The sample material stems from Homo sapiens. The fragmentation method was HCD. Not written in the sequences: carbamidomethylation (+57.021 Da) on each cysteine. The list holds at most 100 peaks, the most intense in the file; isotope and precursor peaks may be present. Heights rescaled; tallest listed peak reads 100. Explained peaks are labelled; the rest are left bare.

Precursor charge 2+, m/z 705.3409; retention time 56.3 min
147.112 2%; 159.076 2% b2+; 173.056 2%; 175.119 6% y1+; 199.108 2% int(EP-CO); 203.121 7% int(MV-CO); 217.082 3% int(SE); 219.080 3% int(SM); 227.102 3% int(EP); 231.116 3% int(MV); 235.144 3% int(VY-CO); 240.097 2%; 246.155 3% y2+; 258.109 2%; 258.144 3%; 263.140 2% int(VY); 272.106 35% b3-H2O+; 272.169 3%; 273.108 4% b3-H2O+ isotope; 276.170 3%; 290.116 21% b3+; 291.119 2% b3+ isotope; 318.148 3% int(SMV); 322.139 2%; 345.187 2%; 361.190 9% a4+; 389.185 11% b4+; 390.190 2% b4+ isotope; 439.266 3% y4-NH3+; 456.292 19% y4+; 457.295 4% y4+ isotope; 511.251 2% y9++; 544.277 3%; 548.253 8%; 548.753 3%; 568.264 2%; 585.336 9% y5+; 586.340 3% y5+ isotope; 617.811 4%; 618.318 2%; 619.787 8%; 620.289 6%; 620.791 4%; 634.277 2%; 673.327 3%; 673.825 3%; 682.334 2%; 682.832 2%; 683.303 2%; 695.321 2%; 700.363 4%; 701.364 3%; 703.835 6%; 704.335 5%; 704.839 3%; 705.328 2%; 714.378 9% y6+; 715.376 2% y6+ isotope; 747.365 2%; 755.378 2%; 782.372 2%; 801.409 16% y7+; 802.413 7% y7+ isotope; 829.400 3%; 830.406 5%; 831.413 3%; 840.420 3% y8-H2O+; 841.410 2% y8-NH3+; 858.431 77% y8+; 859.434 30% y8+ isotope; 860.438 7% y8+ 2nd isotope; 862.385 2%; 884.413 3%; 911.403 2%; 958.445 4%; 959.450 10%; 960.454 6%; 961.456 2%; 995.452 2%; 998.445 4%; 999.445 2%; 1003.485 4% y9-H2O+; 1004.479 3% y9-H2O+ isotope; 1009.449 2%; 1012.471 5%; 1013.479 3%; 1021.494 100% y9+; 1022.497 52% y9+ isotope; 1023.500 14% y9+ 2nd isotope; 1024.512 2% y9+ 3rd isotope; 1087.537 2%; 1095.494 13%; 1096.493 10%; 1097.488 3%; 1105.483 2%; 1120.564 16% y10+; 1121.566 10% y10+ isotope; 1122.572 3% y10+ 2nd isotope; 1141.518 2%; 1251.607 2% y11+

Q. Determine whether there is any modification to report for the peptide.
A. The answer is no.

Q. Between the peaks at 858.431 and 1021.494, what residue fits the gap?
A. The separation is 163.063, consistent with tyrosine (Y) at residue mass 163.063.

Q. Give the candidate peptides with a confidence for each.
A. ASMVYGSEEPLAR (confidence 0.99)

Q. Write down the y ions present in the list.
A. y1, y2, y4, y5, y6, y7, y8, y9, y10 and y11.

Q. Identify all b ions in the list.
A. b2, b3 and b4.

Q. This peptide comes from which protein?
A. Myeloperoxidase (MPO, P05164), residues 339 to 351.

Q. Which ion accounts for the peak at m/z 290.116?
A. m/z 290.116 represents b3+, namely the first 3 residues (ASM), charge 1+.